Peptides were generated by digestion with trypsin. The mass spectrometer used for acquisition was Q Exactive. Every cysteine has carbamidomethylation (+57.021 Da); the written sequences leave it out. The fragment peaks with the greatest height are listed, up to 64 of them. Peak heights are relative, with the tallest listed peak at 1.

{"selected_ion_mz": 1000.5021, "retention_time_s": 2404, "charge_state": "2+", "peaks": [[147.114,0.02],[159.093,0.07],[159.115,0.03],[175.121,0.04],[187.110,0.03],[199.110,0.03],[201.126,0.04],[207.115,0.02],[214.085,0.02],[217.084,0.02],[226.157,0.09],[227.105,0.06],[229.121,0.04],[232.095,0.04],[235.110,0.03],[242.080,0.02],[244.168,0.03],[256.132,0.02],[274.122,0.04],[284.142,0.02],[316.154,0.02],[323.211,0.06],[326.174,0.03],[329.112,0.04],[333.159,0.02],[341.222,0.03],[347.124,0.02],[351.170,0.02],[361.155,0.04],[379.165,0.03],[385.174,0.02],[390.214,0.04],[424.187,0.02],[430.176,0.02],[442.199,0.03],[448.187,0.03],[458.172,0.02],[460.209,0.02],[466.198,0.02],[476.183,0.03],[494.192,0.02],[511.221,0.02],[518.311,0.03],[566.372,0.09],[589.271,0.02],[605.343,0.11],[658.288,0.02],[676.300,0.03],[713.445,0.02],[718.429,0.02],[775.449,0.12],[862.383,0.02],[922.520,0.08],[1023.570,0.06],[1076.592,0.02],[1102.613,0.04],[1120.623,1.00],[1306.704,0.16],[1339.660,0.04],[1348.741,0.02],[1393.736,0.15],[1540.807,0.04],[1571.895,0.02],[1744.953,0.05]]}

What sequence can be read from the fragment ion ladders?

With a charge of 2+, the precursor at m/z 1000.5021 amounts to 1998.990 Da as a neutral molecule.

From a start of water plus a proton (19.018), the y ions read from the C-terminal end:
y1 175.121: +156.103 = R
y3 390.214: +215.093 = a mass that would fit N + T, or Q + S
y4 518.311: +128.097 = K
y5 605.343: +87.032 = S
y6 718.429: +113.086 = L/I
y7 775.449: +57.020 = G
y8 922.520: +147.071 = F
y9 1023.570: +101.050 = T
y10 1120.623: +97.053 = P
y11 1306.704: +186.081 = W
y12 1393.736: +87.032 = S
y13 1540.807: +147.071 = F
Delta mass, final y ion to intact peptide (MH+): 459.19 = an unread stretch

With a proton (1.007) as the starting point, the b ladder from the N-terminus reads:
b2 229.121: +228.114 = a mass that would fit D + L/I, or E + V
b3 316.154: +87.033 = S
b5 460.209: +144.055 = a mass that would fit G + S

Result: [228.114 Da]S[144.055 Da]FSWPTFGLSK[215.093 Da]R, incomplete where a mass is shown. Leu and Ile weigh the same, so both are written L.

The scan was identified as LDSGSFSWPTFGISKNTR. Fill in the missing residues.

LD accounts for the 228.114 gap (calc. 228.111).
GS accounts for the 144.055 gap (calc. 144.053).
NT accounts for the 215.093 gap (calc. 215.091).
Total: 1998.980 Da calculated, 1998.990 Da from the precursor.

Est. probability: 90%
Ion assignments: 159.093 imm W, 175.121 y1, 199.110 internal-PT, 201.126 a2, 207.115 internal-SF-CO, 214.085 internal-SGS-H2O, 229.121 b2, 232.095 internal-SGS, 235.110 internal-SF, 274.122 internal-SW, 284.142 internal-WP, 316.154 b3, 347.124 internal-DSGS, 379.165 internal-SGSF, 390.214 y3, 442.199 b5-H2O, 460.209 b5, 518.311 y4, 589.271 b6-H2O, 605.343 y5, 676.300 b7-H2O, 718.429 y6, 775.449 y7, 862.383 b8-H2O, 922.520 y8, 1023.570 y9, 1102.613 y10-H2O, 1120.623 y10, 1306.704 y11, 1393.736 y12, 1540.807 y13